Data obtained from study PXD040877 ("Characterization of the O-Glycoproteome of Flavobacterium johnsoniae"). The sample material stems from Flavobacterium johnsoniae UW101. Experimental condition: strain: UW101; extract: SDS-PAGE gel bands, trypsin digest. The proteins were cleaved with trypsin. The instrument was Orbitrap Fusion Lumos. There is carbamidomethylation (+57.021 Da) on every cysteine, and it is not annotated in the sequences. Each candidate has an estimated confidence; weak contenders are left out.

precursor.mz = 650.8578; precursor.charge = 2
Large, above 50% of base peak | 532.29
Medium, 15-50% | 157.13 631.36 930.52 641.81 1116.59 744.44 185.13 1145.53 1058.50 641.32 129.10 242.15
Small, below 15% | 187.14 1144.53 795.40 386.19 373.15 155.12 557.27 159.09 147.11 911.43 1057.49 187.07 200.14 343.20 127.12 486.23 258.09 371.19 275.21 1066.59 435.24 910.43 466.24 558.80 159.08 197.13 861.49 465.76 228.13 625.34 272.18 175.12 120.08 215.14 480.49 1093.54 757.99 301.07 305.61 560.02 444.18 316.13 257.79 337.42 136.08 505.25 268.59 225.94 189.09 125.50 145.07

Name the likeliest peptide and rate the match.
ALGEWIVPCKK
Probability: 99%

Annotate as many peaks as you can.
147.11 is y1 | 275.21 is y2 | 435.24 is y3 | 532.29 is y4 | 631.36 is y5 | 744.44 is y6 | 930.52 is y7 | 465.76 is y7++ | 1116.59 is y9 | 558.80 is y9++ | 185.13 is b2 | 242.15 is b3 | 371.19 is b4 | 557.27 is b5 | 129.10 is y1-H2O | 157.13 is a2 | 343.20 is a4 | 159.08 is internal-GE-CO | 187.07 is internal-GE | 197.13 is internal-VP | 258.09 is internal-PC | 316.13 is internal-EW | 373.15 is internal-GEW | 386.19 is internal-PCK | 486.23 is internal-LGEW | 159.09 is immonium W

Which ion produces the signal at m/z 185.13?
For m/z 185.13, the assignment is b2: the first 2 residues (AL), charge 1+.

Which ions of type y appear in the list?
y1, y2, y3, y4, y5, y6, y7 and y9.

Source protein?
Alpha/beta hydrolase (Fjoh_3501, A5FE59), residues 203 to 213.